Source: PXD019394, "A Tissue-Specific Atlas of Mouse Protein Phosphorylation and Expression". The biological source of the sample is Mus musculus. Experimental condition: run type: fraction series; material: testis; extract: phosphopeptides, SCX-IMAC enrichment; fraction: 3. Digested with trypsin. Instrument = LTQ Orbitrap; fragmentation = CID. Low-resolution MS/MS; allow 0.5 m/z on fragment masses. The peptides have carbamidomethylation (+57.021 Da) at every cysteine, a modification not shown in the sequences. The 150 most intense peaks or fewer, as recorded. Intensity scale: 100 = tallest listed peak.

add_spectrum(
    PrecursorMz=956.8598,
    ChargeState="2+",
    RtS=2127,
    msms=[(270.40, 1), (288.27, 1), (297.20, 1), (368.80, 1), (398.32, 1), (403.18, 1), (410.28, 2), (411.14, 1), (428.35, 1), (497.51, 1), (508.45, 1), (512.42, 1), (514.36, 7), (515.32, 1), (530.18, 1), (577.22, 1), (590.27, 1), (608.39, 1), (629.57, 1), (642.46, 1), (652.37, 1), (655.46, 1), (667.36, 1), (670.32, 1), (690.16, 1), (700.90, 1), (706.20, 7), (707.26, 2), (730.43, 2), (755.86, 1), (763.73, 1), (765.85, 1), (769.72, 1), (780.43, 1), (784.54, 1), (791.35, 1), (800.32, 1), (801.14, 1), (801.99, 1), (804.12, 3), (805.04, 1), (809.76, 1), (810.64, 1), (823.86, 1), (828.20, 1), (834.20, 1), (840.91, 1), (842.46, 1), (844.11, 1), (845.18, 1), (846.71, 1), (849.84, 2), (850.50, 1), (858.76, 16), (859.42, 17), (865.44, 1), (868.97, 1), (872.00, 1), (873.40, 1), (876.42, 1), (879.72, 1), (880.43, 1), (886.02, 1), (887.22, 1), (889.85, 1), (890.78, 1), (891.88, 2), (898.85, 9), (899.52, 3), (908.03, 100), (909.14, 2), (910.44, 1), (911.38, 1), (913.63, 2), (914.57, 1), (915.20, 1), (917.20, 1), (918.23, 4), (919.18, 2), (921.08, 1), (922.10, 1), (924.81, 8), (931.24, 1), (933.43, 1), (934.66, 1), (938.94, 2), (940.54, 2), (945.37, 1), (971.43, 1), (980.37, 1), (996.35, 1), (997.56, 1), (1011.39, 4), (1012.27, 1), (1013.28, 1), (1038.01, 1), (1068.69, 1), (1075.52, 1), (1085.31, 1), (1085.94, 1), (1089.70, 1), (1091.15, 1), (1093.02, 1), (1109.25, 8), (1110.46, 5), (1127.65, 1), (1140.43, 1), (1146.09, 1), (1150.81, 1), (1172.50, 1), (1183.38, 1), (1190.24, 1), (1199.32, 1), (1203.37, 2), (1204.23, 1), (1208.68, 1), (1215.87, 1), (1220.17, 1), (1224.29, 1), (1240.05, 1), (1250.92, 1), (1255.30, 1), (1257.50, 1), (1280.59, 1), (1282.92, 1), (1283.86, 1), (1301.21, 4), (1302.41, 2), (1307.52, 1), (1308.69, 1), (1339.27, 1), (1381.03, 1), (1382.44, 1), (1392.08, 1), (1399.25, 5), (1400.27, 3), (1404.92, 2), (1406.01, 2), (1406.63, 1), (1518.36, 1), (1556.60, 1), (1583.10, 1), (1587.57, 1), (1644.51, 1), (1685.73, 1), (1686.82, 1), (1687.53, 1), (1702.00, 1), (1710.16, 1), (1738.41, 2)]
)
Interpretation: RAS(+79.97)IS(+79.97)EPS(+79.97)DTDPELR (0.80); something unlisted (0.20)
Observed mass: 1911.705 Da
Peak annotations: b4-H3PO4 (410.28), b4-H3PO4 iso1 (411.14), y4 (514.36), y4 iso1 (515.32), b6-H3PO4 (706.20), b6-H3PO4 iso1 (707.26), b6 (804.12), b6 iso1 (805.04), precursor-H3PO4++ (908.03), y9-H3PO4 (1011.39), y9-H3PO4 iso1 (1012.27), y9 (1109.25), b11-H3PO4 (1301.21), b11-H3PO4 iso1 (1302.41), b11 (1399.25), b11 iso1 (1400.27)